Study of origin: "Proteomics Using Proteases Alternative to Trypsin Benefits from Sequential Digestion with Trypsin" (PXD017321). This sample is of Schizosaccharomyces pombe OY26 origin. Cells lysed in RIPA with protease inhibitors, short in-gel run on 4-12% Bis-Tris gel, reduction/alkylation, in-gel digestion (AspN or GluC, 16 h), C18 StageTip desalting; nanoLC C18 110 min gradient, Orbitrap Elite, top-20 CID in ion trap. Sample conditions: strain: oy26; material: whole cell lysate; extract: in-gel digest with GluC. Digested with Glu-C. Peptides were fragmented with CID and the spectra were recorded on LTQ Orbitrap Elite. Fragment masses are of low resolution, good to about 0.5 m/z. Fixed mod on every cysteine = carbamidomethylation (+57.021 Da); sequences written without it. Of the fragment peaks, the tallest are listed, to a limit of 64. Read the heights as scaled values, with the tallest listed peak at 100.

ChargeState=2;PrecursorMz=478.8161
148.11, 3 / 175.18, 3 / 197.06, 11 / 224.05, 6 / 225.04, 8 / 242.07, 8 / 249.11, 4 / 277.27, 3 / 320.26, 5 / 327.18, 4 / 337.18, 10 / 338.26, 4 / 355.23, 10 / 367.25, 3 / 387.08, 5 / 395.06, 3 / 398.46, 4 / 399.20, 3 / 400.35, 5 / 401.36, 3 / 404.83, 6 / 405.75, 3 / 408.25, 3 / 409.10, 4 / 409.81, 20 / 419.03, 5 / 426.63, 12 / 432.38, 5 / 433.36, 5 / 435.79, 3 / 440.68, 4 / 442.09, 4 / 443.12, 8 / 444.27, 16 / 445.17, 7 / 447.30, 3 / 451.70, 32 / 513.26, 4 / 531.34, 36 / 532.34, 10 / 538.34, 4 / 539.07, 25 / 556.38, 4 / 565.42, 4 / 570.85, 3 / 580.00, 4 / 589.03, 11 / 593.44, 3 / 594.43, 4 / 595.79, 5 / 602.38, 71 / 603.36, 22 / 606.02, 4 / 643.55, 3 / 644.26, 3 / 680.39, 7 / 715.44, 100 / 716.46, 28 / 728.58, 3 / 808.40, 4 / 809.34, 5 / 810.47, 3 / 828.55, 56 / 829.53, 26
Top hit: KLIASGVIR [almost certain, 99%]
Modified residues: none
Monoisotopic mass: 955.6179 Da
Mass error: -0.2 ppm
Intensity explained: 58%
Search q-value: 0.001
Protein: Heat shock protein sti1 homolog (sti1, Q9USI5)
Protein positions: 581-589
Annotated peaks:
175.18 → y1+
242.07 → b2+
327.18 → a3+
337.18 → b3-H2O+
355.23 → b3+
408.25 → b4-H2O+
444.27 → y4+
531.34 → y5+
532.34 → y5+ 13C
602.38 → y6+
603.36 → y6+ 13C
715.44 → y7+
716.46 → y7+ 13C
828.55 → y8+
829.53 → y8+ 13C